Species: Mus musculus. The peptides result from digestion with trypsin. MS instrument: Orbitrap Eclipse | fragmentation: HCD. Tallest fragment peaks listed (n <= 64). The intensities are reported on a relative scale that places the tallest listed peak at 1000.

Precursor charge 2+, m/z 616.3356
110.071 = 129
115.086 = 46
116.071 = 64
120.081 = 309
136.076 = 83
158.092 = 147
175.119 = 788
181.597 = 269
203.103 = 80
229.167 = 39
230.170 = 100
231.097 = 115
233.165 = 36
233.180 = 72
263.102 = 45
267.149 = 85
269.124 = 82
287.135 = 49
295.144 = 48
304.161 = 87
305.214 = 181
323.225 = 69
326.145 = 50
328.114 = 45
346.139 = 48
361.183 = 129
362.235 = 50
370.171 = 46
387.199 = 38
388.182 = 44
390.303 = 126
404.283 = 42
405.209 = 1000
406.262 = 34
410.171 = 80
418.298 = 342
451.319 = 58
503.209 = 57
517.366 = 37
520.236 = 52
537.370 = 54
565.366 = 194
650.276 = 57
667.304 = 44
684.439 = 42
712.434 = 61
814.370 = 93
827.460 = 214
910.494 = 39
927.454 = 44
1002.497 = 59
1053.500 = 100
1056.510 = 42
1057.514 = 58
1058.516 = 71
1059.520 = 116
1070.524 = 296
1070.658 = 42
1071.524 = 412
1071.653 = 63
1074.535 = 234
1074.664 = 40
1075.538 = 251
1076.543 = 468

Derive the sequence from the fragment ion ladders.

Precursor m/z = 616.3356, charge = 2+, neutral mass = 1230.657 Da.

y ladder as read from the C-terminus, with water plus a proton (19.018) as the base:
y1 175.119: +156.101 = R
y2 304.161: +129.042 = E
y3 405.209: +101.048 = T
y4 520.236: +115.027 = D
y5 667.304: +147.068 = F
y6 814.370: +147.066 = F
Subtract the last y ion from the whole peptide (MH+): 417.29 = L/I with the terminal +304.21

The b series is read from the N-terminus and starts from a proton (1.007):
b1 418.298: +417.291 = L/I with the terminal +304.21
b2 565.366: +147.068 = F
b3 712.434: +147.068 = F
b4 827.460: +115.026 = D
(MH+ - H2O) less the final b ion: 386.19 = residues left unassigned

Matched to (tmtpro)-LFFDTER, 1230.657 Da calc. The masses do not tell L from I, so that choice is not read from the ladders.

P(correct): 99%
Identified fragments: imm(F) = 120.081, y1-NH3 = 158.092, y1 = 175.119, TE-CO internal = 203.103, TE internal = 231.097, FD internal = 263.102, FF-CO internal = 267.149, y2-NH3 = 287.135, FF internal = 295.144, y2 = 304.161, intact tag = 305.214, y3-H2O = 387.199, y3-NH3 = 388.182, a1 = 390.303, y3 = 405.209, FFD internal = 410.171, b1 = 418.298, y4-NH3 = 503.209, y4 = 520.236, a2 = 537.370, b2 = 565.366, y5-NH3 = 650.276, y5 = 667.304, a3 = 684.439, b3 = 712.434, y6 = 814.370, b4 = 827.460, b5-H2O = 910.494